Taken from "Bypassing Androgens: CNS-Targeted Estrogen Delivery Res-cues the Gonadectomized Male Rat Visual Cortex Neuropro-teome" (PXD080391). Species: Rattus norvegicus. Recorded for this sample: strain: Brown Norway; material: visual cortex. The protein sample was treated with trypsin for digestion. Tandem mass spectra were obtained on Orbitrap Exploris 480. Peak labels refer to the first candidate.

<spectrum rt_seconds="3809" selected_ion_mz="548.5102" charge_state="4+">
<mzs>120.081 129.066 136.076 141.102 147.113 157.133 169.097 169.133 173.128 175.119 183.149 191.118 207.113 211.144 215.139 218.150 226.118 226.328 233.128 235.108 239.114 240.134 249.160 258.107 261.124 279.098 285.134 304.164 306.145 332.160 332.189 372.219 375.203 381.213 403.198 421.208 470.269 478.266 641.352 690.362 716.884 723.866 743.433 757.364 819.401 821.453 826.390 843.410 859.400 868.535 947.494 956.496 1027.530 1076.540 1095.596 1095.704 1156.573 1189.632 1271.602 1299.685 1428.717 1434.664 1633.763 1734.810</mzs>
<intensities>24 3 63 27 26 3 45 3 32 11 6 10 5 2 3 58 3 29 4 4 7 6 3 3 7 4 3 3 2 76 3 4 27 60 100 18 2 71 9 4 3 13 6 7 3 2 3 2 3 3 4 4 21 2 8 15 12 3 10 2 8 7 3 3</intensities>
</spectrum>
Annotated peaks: 120.08: Imm-F, 136.08: Imm-Y, 175.12: y1, 191.12: a2, 641.35: y4, 757.36: b7, 826.39: y6-NH3, 843.41: y6, 859.40: y14-NH3++, 956.50: y7, 1027.53: y8, 1156.57: y9, 1271.60: y10, 1434.66: y11, 1633.76: y13, 1734.81: y14
First choice: AFTHTAQYDEAISDYFRR (prob. 99%)
Mods: none; Formula: C98H139N27O31; Monoisotopic mass: 2190.0130 Da; Precursor error: -0.6 ppm; Share of listed intensity explained: 21%; Bond coverage: 10 of 17; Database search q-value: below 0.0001; Source protein: Bifunctional purine biosynthesis protein ATIC (Atic, O35567); Organism: Rattus norvegicus; Measured neutral mass: 2190.012 Da